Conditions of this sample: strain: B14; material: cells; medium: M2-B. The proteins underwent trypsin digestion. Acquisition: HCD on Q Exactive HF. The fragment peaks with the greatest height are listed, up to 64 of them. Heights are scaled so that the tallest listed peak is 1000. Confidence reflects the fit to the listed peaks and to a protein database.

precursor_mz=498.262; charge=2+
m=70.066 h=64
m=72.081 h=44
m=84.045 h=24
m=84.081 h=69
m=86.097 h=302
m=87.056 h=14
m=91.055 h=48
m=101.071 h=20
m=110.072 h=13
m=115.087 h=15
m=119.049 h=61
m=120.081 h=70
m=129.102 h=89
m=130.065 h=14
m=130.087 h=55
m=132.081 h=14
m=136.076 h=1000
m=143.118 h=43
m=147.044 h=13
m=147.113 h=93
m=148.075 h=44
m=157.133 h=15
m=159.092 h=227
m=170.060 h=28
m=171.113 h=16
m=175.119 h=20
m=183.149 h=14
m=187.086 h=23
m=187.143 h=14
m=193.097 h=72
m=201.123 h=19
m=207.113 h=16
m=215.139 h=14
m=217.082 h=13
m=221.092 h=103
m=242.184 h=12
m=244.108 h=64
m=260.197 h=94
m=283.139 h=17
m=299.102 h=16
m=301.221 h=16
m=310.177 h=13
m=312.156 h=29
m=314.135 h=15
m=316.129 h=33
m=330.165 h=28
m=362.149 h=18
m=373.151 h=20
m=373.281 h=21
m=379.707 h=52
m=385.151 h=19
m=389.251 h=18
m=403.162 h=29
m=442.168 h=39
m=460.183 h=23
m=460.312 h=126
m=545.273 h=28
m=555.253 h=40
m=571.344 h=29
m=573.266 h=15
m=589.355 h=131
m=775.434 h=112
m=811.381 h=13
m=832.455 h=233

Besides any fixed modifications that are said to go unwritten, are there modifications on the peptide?
None to report.

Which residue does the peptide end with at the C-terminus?
It is lysine (K).

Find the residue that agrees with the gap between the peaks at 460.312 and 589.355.
gap=129.043; residue=glutamate (E); residue mass=129.043

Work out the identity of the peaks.
136.08,imm(Y)
86.10,imm(L/I)
832.46,y7
159.09,imm(W)
589.36,y5
460.31,y4
775.43,y6
221.09,b2
260.20,y2
147.11,y1
129.10,y1-H2O
193.10,a2
84.08,imm(K-NH3)
244.11,int. GW
130.09,y1-NH3
379.71,y6-NH3 2+
316.13,int. WE
403.16,int. WES
312.16,int. ESI-H2O
571.34,y5-H2O
330.17,int. ESI
84.05,imm(E-H2O)
460.18,int. GWES
373.28,y3
373.15,int. GWE
385.15,int. WES-H2O
201.12,int. SI
217.08,int. ES
242.18,y2-H2O

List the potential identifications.
YGWESILK, 99%

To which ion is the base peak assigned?
Peak m/z 136.076 -> imm(Y): the immonium ion of tyrosine.

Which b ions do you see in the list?
b2.

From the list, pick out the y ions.
y1, y2, y3, y4, y5, y6 and y7.